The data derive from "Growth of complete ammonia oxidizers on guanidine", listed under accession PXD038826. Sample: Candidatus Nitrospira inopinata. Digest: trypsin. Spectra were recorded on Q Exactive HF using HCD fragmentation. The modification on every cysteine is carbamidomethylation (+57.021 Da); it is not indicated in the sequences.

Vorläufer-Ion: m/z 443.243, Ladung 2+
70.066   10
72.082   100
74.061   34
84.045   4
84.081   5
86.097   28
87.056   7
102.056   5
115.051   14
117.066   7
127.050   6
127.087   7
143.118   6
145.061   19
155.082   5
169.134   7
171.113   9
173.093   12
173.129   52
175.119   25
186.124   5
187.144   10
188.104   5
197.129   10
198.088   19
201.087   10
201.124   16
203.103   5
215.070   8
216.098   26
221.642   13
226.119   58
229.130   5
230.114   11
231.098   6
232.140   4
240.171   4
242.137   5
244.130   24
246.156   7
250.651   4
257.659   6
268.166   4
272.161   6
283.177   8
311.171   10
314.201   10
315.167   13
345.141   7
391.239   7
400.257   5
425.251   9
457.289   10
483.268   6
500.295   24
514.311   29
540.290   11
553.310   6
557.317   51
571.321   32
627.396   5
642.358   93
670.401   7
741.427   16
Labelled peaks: y(1)+ +R at 175.12, y(2)+ +A at 246.16, y(4)++ +PV at 221.64, y(5)+ +E at 571.32, y(6)+ +A at 642.36, y(7)+ +V at 741.43, b(1)+ +[Carbamyl]-T at 145.06, b(2)+ +V at 244.13, b(3)+ +A at 315.17, y(2)-NH3+ at 229.13, y(4)-NH3+ at 425.25, y(5)-H2O+ at 553.31, b(2)-H2O+ at 226.12, a(1)+ at 117.07, internal VA-CO at 143.12, internal PV-CO at 169.13, internal VA at 171.11, internal AE-CO at 173.09, internal PV at 197.13, internal AE at 201.09, internal PVA at 268.17, Imm-P at 70.07, Imm-V at 72.08, Imm-T at 74.06, Imm-E-H2O at 84.05, Imm-E at 102.06
Assignment: [Carbamyl]-TVAEPVAR - 90%
Modified residues: carbamylation on the N-terminus
Bond coverage: 6 of 7
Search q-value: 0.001
From protein: Putative Universal stress protein (NITINOP_2626, A0A0S4KWP8)
Residues: 134-141
Protein's organism: Candidatus Nitrospira
Stretches of unproven order: P5-V6